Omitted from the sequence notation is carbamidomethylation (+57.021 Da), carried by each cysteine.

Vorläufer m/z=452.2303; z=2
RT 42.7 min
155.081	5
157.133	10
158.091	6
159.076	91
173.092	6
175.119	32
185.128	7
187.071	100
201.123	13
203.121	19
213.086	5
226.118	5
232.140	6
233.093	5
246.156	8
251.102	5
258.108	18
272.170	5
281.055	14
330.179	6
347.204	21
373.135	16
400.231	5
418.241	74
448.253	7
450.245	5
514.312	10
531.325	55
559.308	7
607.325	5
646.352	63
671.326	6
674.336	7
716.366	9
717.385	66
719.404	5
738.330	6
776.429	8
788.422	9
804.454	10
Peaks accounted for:
155.081 → int(AT-H2O)
157.133 → int(IA-CO)
158.091 → y1-NH3
159.076 → a2
173.092 → int(AT)
175.119 → y1
185.128 → int(IA)
187.071 → b2
246.156 → y2
258.108 → b3
330.179 → y3-NH3
347.204 → y3
373.135 → b4
400.231 → y4-H2O
418.241 → y4
531.325 → y5
646.352 → y6
717.385 → y7
788.422 → y8
Putative peptide: DAADIATAR, 99%
Modified residues: none; Molecular formula: C36H62N12O15; Calculated monoisotopic mass: 902.4458 Da; Precursor error: +0.3 ppm; Explained intensity: 79%; Organism: Ruegeria pomeroyi; Measured neutral mass: 902.446 Da; Residues whose order the peaks leave open: none

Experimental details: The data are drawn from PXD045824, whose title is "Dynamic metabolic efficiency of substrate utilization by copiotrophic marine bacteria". The study covers Alteromonas macleodii and Ruegeria pomeroyi DSS-3. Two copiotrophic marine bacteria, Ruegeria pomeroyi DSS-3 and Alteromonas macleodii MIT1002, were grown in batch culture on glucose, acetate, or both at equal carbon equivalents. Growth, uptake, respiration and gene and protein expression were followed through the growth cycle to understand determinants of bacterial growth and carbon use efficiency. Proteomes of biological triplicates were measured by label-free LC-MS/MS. Recorded for this sample: strain: DSS-3; material: cells; medium: acetate. The peptides result from digestion with trypsin. Acquisition was done on Orbitrap Fusion.